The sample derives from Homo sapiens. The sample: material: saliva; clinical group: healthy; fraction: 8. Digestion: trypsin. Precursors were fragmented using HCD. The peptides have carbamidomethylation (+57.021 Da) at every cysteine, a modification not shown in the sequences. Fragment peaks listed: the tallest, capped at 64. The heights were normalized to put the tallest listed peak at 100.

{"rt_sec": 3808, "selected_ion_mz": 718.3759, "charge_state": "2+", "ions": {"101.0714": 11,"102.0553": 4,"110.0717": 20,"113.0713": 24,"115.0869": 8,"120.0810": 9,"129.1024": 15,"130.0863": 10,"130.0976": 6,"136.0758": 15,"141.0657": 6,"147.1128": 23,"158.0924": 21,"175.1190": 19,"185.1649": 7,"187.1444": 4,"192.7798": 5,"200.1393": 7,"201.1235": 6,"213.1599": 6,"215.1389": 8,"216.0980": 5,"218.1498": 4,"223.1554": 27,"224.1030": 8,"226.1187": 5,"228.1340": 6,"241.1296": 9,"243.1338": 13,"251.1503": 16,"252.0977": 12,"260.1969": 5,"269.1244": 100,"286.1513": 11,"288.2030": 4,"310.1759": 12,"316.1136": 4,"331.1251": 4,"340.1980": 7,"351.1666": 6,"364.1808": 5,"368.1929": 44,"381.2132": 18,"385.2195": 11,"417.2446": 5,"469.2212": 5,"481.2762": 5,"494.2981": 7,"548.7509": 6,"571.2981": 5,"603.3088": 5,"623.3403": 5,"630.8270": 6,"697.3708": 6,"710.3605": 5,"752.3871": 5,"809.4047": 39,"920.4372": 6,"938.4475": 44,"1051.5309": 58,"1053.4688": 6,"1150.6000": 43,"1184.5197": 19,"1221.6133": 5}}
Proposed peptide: R[+0.9840]QVLEGEEIAYK (confidence 99%)
Modified residues: citrullination on R1
Mass error: +1.2 ppm
Explained intensity: 64%
Bonds covered: 10 of 11
Organism: Homo sapiens
Measured neutral mass: 1434.737 Da
Order taken from the database: R1-Q2
Peak assignments: b2-17 at 269.1244 | y9 at 1051.5309 | y8 at 938.4475 | b3-17 at 368.1929 | y10 at 1150.6000 | y7 at 809.4047 | y1 at 147.1128 | y3 at 381.2132 | imm. Y at 136.0758 | y1-18 at 129.1024 | LE internal at 243.1338 | y2 at 310.1759 | b2 at 286.1513 | imm. Q at 101.0714 | b3 at 385.2195 | y1-17 at 130.0863 | LE-28 internal at 215.1389 | QV-28 internal at 200.1393 | VL-28 internal at 185.1649 | y4 at 494.2981 | y8-18 at 920.4372 | a1 at 130.0976 | VL internal at 213.1599 | QV internal at 228.1340 | y11-18^2 at 630.8270 | y5 at 623.3403 | b4-17 at 481.2762 | y6 at 752.3871 | imm. E at 102.0553 | EGE internal at 316.1136